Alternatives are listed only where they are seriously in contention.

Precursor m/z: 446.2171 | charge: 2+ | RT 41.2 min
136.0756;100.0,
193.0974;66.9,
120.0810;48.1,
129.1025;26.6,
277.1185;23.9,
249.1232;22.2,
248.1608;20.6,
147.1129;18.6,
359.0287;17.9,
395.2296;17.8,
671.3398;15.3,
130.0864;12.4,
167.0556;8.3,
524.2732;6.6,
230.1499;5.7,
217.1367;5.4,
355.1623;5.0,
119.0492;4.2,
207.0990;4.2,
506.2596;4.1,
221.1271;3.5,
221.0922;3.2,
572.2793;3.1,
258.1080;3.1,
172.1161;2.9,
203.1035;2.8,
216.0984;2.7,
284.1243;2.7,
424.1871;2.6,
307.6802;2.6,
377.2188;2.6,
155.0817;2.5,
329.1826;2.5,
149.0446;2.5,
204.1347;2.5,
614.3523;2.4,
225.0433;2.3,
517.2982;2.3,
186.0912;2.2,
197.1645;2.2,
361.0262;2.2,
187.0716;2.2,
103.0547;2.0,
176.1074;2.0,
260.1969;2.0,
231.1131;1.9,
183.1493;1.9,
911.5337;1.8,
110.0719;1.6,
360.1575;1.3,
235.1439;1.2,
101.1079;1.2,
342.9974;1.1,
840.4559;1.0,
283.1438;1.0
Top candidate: GYFEFTK
Match probability: 0.99
Formula: C44H58N8O12; Theoretical neutral mass: 890.4174 Da; Intensity explained: 79%; Bond coverage: 5 of 6; Neutral mass: 890.420 Da
Peak labels: 147.1129 = y1, 248.1608 = y2, 395.2296 = y3, 524.2732 = y4, 671.3398 = y5, 221.0922 = b2, 129.1025 = y1-H2O, 130.0864 = y1-NH3, 230.1499 = y2-H2O, 377.2188 = y3-H2O, 506.2596 = y4-H2O, 193.0974 = a2, 221.1271 = internal-FT-CO, 231.1131 = internal-FT-H2O, 249.1232 = internal-FT, 277.1185 = internal-FE, 424.1871 = internal-FEF, 101.1079 = imm(K), 120.0810 = imm(F), 136.0756 = imm(Y)

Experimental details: Sample conditions: organism: Treponema pedis; material: cell pellet. Protease for the digest: trypsin. The peptides were measured on Q Exactive.